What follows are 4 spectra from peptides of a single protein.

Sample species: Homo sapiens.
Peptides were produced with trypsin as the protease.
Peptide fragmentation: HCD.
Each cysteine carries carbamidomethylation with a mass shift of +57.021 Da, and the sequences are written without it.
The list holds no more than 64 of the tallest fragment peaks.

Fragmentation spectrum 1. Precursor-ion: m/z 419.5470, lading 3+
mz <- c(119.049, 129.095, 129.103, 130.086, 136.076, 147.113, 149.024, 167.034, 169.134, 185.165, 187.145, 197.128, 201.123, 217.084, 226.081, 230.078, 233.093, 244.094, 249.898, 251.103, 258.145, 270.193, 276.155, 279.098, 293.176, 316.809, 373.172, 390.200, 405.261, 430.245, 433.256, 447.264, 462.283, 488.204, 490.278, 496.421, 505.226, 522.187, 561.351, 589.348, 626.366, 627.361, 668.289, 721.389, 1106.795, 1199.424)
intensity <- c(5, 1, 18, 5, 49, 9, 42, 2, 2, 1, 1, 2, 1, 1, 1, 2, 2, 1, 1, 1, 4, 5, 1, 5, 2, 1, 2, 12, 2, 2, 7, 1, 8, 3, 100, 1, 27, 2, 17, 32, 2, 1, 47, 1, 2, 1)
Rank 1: RLYGVYDNEK [0.99]
Marked peaks: 490.278 is b4, 136.076 is immonium Y, 668.289 is y5, 589.348 is b5, 505.226 is y4, 129.103 is y1-H2O, 561.351 is a5, 390.200 is y3, 147.113 is y1, 462.283 is a4, 433.256 is b3, 279.098 is internal YD, 270.193 is b2, 130.086 is y1-NH3, 258.145 is y2-H2O, 488.204 is y4-NH3, 522.187 is internal YDNE, 405.261 is a3, 373.172 is y3-NH3, 230.078 is internal DN, 276.155 is y2, 244.094 is internal NE, 251.103 is internal YD-CO, 226.081 is internal NE-H2O

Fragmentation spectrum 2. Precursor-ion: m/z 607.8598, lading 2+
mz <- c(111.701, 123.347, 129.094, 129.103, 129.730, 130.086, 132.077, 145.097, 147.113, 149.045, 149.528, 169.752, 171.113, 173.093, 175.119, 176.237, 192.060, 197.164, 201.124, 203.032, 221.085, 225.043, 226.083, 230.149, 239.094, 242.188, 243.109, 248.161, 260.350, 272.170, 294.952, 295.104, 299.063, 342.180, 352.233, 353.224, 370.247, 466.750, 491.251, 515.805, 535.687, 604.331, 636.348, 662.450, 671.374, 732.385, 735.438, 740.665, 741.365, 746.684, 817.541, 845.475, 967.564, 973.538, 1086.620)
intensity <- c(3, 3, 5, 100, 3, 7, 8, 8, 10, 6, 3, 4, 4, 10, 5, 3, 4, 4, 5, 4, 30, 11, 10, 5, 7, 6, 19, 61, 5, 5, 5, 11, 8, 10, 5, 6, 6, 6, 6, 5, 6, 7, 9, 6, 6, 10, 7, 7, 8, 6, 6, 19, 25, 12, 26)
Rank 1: KLQLQLNETK [0.99]
Marked peaks: 129.103 is y1-H2O, 248.161 is y2, 1086.620 is y9, 967.564 is b8, 845.475 is y7, 973.538 is y8, 732.385 is y6, 147.113 is y1, 130.086 is y1-NH3, 604.331 is y5, 370.247 is b3, 242.188 is b2, 491.251 is y4, 353.224 is b3-NH3, 230.149 is y2-H2O, 352.233 is b3-H2O

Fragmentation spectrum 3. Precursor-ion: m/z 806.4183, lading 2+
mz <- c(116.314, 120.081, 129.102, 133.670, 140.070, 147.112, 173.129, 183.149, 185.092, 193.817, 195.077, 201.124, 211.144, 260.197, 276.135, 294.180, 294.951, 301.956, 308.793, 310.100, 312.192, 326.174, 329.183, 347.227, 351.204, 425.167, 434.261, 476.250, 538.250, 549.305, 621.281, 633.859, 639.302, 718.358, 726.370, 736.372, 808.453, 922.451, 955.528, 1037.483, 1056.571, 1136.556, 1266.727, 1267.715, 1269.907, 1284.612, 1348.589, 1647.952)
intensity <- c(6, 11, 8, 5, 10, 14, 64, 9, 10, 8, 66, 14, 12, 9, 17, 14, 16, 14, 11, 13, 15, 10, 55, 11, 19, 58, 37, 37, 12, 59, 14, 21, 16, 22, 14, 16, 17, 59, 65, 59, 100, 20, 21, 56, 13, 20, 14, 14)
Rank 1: ETDPLTFNFISSLK [0.99]
Marked peaks: 1056.571 is y9, 955.528 is y8, 425.167 is b4-H2O, 434.261 is y4, 476.250 is internal LTFN, 633.859 is y11++, 1266.727 is y11, 808.453 is y7, 639.302 is b6-H2O, 312.192 is internal PLT, 294.180 is internal PLT-H2O, 147.112 is y1, 538.250 is b5-H2O, 120.081 is immonium F, 347.227 is y3, 326.174 is internal DPL, 260.197 is y2, 129.102 is y1-H2O

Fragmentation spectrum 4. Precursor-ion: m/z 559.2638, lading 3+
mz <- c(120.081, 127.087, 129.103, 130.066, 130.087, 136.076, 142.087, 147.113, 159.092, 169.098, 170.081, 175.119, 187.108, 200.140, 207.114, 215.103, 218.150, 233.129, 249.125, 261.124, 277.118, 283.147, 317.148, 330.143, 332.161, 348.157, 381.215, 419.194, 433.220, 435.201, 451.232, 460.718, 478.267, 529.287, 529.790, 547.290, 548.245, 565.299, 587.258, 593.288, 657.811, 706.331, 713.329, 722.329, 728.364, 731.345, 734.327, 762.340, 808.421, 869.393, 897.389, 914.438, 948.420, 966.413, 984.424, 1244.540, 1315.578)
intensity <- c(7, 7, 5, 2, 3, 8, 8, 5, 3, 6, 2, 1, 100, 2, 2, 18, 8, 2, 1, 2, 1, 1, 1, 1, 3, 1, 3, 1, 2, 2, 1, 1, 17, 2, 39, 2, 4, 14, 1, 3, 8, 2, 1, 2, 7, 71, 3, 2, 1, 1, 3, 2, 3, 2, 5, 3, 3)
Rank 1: DVFERDWYSPYAK [0.99]
Marked peaks: 187.108 is a2, 731.345 is y11++, 215.103 is b2, 478.267 is y4, 565.299 is y5, 657.811 is y10++, 218.150 is y2, 136.076 is immonium Y, 120.081 is immonium F, 728.364 is y6, 129.103 is y1-H2O, 147.113 is y1, 548.245 is internal FERD, 381.215 is y3, 948.420 is b7, 130.087 is y1-NH3, 159.092 is immonium W, 593.288 is y9++, 332.161 is internal PYA, 547.290 is y5-H2O, 762.340 is b6, 261.124 is internal PY, 233.129 is internal PY-CO, 914.438 is y7, 200.140 is y2-H2O, 433.220 is internal FER, 419.194 is internal SPYA, 330.143 is internal YSP-H2O, 587.258 is internal ERDW, 348.157 is internal YSP, 277.118 is internal FE, 249.125 is internal FE-CO

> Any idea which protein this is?
Inactive phospholipase D5 (PLD5, Q8N7P1).

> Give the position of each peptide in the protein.
RLYGVYDNEK (286-295), KLQLQLNETK (296-305), ETDPLTFNFISSLK (387-400), DVFERDWYSPYAK (488-500).

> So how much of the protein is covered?
Together they cover 47 out of 536 residues (9%).